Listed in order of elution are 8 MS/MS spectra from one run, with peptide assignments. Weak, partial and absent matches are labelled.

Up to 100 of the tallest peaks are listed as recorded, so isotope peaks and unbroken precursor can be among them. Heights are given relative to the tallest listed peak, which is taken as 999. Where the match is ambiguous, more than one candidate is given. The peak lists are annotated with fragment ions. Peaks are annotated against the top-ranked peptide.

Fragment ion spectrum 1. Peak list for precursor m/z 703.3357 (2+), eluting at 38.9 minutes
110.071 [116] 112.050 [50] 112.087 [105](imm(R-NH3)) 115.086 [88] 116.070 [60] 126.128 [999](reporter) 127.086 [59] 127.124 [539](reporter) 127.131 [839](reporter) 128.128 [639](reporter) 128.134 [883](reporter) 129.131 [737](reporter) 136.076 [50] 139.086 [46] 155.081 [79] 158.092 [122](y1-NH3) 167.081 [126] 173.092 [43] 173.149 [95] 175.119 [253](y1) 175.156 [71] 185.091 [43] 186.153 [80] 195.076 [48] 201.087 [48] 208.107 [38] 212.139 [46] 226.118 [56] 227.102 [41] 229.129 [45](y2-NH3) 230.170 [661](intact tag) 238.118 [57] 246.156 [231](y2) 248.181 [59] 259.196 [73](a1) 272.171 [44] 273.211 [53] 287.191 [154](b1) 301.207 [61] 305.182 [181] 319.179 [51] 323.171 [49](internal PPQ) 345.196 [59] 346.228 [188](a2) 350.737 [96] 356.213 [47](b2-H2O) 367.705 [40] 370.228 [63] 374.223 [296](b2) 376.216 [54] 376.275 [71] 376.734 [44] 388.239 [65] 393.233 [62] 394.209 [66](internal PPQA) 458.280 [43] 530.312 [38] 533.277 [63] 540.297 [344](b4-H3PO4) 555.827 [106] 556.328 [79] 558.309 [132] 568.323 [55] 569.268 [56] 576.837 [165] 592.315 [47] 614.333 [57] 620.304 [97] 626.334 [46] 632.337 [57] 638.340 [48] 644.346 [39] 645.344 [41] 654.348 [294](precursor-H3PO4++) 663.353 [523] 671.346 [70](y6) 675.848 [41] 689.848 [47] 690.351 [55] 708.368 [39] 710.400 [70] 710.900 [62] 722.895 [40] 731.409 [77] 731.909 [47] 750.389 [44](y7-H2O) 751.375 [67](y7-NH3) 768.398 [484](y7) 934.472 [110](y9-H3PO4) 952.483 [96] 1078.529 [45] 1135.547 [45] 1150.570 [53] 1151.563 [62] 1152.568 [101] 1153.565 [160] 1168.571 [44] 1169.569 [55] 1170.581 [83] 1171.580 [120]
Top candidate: (+229.16)-GSPS(+79.97)PPQAEAR
Certainty: highly likely
Alternative assignments: (+229.16)-GS(+79.97)PSPPQAEAR [less likely]
The fragments leave the site open.

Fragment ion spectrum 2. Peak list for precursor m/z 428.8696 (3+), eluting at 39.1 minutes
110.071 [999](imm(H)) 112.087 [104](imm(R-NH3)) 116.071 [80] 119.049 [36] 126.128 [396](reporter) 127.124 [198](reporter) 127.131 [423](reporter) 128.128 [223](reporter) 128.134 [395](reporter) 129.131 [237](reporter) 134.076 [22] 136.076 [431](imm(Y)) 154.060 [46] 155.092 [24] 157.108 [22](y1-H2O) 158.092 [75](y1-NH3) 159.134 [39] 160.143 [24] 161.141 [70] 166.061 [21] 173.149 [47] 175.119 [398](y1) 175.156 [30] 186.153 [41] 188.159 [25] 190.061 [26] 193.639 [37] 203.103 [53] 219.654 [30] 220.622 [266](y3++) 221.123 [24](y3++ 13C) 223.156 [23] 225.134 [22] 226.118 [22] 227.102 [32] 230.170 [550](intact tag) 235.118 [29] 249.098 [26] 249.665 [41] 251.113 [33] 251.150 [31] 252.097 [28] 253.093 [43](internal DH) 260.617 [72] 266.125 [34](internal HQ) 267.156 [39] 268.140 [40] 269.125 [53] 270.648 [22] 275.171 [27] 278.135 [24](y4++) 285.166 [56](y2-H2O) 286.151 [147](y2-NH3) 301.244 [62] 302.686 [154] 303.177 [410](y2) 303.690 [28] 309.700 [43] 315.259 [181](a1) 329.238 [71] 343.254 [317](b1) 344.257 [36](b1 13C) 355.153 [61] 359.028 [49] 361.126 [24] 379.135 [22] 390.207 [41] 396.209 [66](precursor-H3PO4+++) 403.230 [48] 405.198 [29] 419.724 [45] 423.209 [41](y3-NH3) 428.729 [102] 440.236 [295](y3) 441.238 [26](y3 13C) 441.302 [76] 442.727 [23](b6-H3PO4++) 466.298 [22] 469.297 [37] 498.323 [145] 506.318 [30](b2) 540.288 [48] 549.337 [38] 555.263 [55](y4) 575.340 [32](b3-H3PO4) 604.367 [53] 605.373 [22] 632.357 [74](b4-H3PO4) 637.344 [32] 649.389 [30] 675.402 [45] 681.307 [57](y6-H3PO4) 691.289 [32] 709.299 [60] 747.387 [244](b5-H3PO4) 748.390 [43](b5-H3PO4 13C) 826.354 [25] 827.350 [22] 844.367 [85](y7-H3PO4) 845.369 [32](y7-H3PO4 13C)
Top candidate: (+229.16)-LYS(+79.97)GDHQR
Certainty: almost certain

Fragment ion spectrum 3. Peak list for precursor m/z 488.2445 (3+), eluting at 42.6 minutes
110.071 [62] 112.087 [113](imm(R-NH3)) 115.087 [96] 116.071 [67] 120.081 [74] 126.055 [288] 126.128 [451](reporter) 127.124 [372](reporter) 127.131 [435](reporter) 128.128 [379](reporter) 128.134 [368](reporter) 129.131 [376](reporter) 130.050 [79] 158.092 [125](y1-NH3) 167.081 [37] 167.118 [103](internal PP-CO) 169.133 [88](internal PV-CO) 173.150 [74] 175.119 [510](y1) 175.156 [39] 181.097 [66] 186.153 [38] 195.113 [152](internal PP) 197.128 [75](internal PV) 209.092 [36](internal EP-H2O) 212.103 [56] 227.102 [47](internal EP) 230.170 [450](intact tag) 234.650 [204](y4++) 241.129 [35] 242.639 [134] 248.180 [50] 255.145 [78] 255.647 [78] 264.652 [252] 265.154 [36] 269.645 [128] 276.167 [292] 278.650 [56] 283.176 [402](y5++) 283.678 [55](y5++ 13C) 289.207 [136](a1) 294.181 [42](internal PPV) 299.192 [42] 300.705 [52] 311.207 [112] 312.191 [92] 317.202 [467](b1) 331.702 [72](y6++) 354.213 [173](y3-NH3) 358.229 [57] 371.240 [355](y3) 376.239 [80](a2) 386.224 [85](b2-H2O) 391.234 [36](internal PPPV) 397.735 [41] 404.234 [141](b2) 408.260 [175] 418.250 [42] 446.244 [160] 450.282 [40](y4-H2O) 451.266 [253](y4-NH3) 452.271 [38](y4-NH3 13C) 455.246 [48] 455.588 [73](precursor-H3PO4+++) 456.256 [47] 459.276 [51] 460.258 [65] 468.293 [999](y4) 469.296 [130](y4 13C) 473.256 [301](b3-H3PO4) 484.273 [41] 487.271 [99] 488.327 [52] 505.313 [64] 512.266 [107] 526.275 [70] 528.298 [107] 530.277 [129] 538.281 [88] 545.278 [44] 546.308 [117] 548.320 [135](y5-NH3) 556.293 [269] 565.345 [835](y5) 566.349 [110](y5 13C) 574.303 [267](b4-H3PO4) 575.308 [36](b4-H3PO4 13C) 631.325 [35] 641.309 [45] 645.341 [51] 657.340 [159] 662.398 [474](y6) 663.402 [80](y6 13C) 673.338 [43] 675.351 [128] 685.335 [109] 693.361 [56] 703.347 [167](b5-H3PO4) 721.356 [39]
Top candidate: (+229.16)-SSS(+79.97)TEPPPPVR
Certainty: more likely than not
Alternative assignments: (+229.16)-SSST(+79.97)EPPPPVR [less likely]
The fragments leave the site open.

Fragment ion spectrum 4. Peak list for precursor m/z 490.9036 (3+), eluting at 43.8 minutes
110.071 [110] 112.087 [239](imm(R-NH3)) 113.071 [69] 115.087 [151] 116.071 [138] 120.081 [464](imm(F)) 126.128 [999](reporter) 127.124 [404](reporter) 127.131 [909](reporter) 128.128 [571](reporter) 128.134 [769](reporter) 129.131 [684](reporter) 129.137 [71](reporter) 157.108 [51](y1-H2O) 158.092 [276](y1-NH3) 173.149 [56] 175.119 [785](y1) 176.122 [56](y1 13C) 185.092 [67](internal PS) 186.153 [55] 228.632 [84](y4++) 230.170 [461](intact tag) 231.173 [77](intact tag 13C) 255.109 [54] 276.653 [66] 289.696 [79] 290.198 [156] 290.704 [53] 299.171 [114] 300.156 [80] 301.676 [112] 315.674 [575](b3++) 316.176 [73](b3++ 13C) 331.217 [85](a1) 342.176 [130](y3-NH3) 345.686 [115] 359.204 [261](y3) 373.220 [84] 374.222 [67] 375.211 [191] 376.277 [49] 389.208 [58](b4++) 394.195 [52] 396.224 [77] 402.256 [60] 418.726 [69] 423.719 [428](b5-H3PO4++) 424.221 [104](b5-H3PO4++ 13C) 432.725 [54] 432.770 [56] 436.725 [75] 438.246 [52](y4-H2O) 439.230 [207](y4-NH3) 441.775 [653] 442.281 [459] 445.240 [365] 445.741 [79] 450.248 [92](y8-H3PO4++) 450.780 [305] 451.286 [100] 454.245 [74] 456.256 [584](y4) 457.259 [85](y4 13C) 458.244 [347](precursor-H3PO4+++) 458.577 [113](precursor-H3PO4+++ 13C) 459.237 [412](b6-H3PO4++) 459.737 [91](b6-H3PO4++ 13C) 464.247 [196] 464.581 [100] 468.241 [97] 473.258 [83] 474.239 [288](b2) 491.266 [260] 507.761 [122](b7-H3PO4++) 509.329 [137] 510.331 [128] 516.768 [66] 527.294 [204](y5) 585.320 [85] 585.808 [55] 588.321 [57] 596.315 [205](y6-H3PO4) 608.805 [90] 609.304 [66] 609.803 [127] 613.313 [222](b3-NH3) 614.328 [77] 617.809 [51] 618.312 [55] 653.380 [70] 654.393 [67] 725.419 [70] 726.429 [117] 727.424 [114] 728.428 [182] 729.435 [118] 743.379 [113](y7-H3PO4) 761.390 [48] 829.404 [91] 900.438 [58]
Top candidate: (+229.16)-EDRFS(+79.97)APPSR
Certainty: almost certain

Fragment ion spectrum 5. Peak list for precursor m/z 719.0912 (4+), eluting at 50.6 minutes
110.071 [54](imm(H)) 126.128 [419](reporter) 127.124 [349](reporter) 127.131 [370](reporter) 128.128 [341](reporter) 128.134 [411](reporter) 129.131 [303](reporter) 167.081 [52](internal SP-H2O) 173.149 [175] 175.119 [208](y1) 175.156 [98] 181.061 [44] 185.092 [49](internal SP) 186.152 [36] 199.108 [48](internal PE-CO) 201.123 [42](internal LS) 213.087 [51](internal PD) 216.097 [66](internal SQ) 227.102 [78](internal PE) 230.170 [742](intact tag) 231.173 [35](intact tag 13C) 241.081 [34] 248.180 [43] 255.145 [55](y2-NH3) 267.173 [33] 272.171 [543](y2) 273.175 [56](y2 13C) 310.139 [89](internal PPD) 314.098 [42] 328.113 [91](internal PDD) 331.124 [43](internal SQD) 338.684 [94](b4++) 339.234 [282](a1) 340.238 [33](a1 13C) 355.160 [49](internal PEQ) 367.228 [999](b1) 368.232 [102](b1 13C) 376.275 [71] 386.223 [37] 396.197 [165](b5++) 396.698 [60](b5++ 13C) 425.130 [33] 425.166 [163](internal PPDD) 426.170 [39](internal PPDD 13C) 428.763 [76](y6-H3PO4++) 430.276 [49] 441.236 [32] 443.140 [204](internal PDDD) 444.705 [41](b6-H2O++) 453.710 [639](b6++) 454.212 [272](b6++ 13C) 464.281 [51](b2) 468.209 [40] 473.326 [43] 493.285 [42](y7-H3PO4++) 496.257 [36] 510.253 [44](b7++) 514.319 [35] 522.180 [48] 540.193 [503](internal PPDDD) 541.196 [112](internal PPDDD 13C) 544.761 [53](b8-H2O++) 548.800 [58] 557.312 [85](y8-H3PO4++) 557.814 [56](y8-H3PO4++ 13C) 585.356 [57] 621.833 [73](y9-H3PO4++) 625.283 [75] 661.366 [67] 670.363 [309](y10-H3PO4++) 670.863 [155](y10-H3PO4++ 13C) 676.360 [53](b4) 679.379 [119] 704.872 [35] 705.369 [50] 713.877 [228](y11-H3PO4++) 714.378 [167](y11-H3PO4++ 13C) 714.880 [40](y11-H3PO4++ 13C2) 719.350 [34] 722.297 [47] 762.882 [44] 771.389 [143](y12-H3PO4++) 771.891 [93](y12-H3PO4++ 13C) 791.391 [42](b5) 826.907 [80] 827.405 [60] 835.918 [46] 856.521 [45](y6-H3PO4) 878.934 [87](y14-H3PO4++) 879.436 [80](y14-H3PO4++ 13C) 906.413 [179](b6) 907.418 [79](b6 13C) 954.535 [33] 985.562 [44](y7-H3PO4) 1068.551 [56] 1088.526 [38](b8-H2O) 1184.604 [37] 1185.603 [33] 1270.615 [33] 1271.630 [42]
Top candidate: (+229.16)-HPPDDDLSQDSPEQEASK(+229.16)S(+79.97)PR
Certainty: highly likely

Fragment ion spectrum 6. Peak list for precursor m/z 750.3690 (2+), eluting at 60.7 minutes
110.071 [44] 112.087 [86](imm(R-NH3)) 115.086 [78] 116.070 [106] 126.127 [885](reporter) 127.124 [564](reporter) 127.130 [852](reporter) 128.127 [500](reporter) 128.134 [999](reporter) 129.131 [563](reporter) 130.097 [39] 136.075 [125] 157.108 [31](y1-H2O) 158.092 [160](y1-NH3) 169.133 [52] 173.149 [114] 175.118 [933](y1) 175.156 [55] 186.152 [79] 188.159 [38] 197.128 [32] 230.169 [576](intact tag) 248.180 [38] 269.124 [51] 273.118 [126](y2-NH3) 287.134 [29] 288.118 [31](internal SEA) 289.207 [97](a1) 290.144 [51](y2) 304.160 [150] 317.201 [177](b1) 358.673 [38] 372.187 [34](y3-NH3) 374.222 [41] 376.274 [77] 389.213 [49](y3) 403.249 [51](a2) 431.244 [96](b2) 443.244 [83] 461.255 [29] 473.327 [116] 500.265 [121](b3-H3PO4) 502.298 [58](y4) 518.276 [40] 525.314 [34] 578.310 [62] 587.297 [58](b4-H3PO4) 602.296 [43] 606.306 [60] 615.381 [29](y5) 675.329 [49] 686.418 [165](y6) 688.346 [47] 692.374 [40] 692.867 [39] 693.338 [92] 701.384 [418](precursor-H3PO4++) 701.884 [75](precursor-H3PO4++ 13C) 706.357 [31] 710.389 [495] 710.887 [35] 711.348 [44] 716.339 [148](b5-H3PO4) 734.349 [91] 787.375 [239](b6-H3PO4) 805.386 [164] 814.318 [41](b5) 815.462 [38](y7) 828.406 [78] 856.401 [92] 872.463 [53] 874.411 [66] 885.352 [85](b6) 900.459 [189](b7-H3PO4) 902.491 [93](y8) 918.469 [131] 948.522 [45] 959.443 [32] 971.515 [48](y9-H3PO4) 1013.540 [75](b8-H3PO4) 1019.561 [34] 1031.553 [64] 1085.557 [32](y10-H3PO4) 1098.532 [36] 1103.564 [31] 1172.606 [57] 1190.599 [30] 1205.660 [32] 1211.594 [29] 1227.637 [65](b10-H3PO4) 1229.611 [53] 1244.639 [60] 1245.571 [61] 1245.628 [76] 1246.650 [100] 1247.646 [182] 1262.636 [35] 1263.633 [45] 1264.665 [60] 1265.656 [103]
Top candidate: (+229.16)-SNS(+79.97)SEALLVDR
Certainty: more likely than not
Alternative assignments: (+229.16)-SNSS(+79.97)EALLVDR [less likely]
The fragments leave the site open.

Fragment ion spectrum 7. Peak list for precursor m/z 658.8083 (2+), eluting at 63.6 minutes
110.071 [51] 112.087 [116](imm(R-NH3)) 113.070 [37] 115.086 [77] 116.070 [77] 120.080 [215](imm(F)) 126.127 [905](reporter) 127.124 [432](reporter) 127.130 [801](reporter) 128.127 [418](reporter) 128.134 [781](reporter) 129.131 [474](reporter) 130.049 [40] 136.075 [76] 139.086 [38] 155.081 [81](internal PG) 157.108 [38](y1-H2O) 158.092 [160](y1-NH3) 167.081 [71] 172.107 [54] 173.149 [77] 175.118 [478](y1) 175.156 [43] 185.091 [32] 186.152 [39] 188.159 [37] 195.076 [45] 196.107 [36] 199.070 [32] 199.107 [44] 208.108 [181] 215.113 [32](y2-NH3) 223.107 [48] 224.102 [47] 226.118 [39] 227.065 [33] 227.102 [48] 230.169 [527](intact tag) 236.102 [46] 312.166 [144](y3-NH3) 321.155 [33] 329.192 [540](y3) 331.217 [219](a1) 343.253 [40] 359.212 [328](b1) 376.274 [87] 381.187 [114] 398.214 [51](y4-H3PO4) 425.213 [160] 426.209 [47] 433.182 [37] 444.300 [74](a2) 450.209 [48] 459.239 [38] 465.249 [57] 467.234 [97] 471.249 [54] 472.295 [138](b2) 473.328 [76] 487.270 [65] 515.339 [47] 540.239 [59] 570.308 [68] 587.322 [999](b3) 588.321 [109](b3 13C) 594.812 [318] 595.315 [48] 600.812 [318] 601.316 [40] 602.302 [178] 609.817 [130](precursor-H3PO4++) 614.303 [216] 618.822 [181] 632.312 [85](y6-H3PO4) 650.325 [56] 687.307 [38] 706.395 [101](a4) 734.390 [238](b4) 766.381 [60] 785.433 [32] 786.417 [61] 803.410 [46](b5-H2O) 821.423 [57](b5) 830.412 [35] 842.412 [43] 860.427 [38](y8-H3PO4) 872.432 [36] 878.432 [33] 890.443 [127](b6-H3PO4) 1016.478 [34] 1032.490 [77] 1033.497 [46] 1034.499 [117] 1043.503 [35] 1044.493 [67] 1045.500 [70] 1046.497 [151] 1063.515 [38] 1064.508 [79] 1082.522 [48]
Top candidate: (+229.16)-ELDFSS(+79.97)PGR
Certainty: almost certain

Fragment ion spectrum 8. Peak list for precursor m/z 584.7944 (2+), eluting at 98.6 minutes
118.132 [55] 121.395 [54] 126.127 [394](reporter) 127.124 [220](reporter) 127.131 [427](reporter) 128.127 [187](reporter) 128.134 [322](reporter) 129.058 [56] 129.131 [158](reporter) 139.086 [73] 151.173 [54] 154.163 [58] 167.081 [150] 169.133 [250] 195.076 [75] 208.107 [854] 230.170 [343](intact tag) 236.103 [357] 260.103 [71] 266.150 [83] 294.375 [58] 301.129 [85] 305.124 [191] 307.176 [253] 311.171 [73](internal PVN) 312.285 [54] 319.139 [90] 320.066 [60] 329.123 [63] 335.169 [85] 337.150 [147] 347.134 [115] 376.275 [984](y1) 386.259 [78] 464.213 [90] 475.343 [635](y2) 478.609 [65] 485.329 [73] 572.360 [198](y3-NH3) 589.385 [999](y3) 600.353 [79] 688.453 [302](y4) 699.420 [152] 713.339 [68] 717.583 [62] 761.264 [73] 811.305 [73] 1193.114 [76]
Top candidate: (+42.01)-SSS(+79.97)PVNVK(+229.16)
Certainty: more likely than not
Alternative assignments: (+42.01)-SS(+79.97)SPVNVK(+229.16) [less likely]; (+42.01)-S(+79.97)SSPVNVK(+229.16) [less likely]
The fragments leave the site open.

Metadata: Sample organism: Homo sapiens. Cells treated with JPH203 for 1 day; proteins digested, TMT-labelled, phosphopeptides enriched by immobilized metal affinity chromatography (IMAC) or whole proteome analysed; fractionated; LC-MS/MS on Q Exactive with MS2-based TMT quantitation. Recorded for this sample: strain: HuCCT1; material: biliary tract cancer cells; extract: IMAC phosphopeptide enrichment. The proteins underwent trypsin digestion. Instrument used: Q Exactive.